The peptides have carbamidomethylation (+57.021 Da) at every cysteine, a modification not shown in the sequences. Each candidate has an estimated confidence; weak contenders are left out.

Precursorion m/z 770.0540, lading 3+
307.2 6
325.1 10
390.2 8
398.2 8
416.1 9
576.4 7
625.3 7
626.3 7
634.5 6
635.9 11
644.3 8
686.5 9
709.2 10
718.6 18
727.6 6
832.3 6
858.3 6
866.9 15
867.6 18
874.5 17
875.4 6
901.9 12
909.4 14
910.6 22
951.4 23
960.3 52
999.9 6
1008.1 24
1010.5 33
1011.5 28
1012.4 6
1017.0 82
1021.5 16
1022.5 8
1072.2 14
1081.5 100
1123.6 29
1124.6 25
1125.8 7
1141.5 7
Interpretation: ATTKMGAGNPLSSAFGQISVLEE
How sure: good
Modified residues: none | Elemental formula: C99H162N26O35S | Calculated mass: 2307.1417 Da | Intensity explained: 55% | Cleavages seen: 8 of 22 | Protein match: Meiotically up-regulated gene 64 protein (mug64, Q10253) | Protein positions: 142-164 | Species: Schizosaccharomyces pombe | Measured neutral mass: 2307.140 Da | Residues the ladder does not order: A1-N9, P10-A14, G16-I18
Annotated peaks: 390.2 [y3], 576.4 [y5], 832.3 [b9], 866.9 [b18++], 874.5 [y8], 875.4 [y8 isotope], 901.9 [b19-H2O++ or b19-NH3++], 910.6 [b19++], 951.4 [b20-H2O++ or b20-NH3++], 960.3 [b20++], 1017.0 [b21++], 1021.5 [y9], 1022.5 [y9 isotope], 1072.2 [b22-H2O++], 1081.5 [b22++]

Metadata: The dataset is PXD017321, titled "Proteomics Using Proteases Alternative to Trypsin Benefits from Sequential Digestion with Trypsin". Sample species: Schizosaccharomyces pombe OY26. Experimental condition: strain: oy26; material: whole cell lysate; extract: in-gel digest with GluC. Enzymatic digestion was performed using Glu-C. Fragmentation by CID; spectra measured on LTQ Orbitrap Elite. Low-resolution MS/MS; allow 0.5 m/z on fragment masses.